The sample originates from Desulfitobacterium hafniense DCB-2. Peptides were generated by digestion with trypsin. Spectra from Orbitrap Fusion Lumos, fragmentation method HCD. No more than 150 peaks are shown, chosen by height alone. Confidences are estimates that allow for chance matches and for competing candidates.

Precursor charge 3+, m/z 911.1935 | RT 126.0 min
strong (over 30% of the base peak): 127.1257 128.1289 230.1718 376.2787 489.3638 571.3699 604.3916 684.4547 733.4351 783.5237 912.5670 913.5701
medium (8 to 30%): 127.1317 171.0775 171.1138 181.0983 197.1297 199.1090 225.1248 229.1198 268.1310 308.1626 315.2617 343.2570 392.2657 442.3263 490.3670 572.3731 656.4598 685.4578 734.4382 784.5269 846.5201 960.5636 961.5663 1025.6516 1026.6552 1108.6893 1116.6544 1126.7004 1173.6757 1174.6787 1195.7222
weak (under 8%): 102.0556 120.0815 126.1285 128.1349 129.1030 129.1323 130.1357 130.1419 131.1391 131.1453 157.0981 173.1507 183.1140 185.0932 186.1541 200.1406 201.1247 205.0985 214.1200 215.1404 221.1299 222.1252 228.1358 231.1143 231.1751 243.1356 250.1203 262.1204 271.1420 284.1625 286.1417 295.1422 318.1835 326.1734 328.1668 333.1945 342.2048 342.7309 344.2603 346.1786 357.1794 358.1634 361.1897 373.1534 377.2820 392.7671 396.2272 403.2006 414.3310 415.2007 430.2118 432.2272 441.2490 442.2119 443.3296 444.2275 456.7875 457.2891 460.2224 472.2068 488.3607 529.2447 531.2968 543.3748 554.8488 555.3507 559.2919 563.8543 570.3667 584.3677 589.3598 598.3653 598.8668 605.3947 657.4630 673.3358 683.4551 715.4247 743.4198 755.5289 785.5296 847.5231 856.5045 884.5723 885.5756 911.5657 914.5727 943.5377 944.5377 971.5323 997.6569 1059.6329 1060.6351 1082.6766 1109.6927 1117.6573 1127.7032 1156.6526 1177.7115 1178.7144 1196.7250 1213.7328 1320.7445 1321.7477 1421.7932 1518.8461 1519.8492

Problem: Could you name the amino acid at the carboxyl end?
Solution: K, that is, lysine.

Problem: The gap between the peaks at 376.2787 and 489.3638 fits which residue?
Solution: Gap 113.0851: leucine or isoleucine (L/I), residue mass 113.0841.

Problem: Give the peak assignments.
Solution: 376.2787 is y1; 489.3638 is y2; 604.3916 is y3; 733.4351 is y4; 846.5201 is y5; 960.5636 is y6; 1059.6329 is y7; 1116.6544 is y8; 1173.6757 is y9; 1320.7445 is y10; 1421.7932 is y11; 1518.8461 is y12; 343.2570 is b1; 442.3263 is b2; 571.3699 is b3; 684.4547 is b4; 783.5237 is b5; 1025.6516 is b7; 1126.7004 is b8; 1213.7328 is b9; 715.4247 is y4-H2O; 943.5377 is y6-NH3; 1156.6526 is y9-NH3; 1108.6893 is b8-H2O; 1195.7222 is b9-H2O; 315.2617 is a1; 414.3310 is a2; 543.3748 is a3; 656.4598 is a4; 755.5289 is a5; 997.6569 is a7; 129.1030 is int. GV-CO; 157.0981 is int. GV; 171.1138 is int. PT-CO; 181.0983 is int. PT-H2O; 185.0932 is int. SP; 197.1297 is int. LT-H2O; 199.1090 is int. PT; 200.1406 is int. NL-CO; 201.1247 is int. VE-CO; 205.0985 is int. FG; 214.1200 is int. VN; 215.1404 is int. LT; 225.1248 is int. EI-H2O; 228.1358 is int. NL; 229.1198 is int. VE; 243.1356 is int. EI; 262.1204 is int. FGG; 268.1310 is int. TSP-H2O; 271.1420 is int. GVN; 286.1417 is int. TSP; 328.1668 is int. GGVN; 342.2048 is int. VEI; 346.1786 is int. PTF; 357.1794 is int. NLE; 358.1634 is int. LED; 361.1897 is int. FGGV; 403.2006 is int. PTFG; 460.2224 is int. PTFGG; 472.2068 is int. NLED; 559.2919 is int. PTFGGV; 102.0556 is imm E; 120.0815 is imm F; 230.1718 is whole tag; 126.1285 is reporter ion; 127.1257 is reporter ion; 127.1317 is reporter ion; 128.1289 is reporter ion; 128.1349 is reporter ion; 129.1323 is reporter ion; 130.1357 is reporter ion; 130.1419 is reporter ion; 131.1391 is reporter ion; 131.1453 is reporter ion; 231.1751 is whole tag isotope; 344.2603 is b1 isotope; 377.2820 is y1 isotope; 443.3296 is b2 isotope; 490.3670 is y2 isotope; 572.3731 is b3 isotope; 605.3947 is y3 isotope; 657.4630 is a4 isotope; 685.4578 is b4 isotope; 734.4382 is y4 isotope; 784.5269 is b5 isotope; 785.5296 is b5 2nd isotope; 847.5231 is y5 isotope; 944.5377 is y6-NH3 isotope; 961.5663 is y6 isotope; 1026.6552 is b7 isotope; 1060.6351 is y7 isotope; 1109.6927 is b8-H2O isotope; 1117.6573 is y8 isotope; 1127.7032 is b8 isotope; 1174.6787 is y9 isotope; 1196.7250 is b9-H2O isotope; 1321.7477 is y10 isotope; 1519.8492 is y12 isotope

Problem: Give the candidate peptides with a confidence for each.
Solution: (+229.16)-IVEIVELTSPTFGGVNLEDIK(+229.16)
Estimated probability: 99%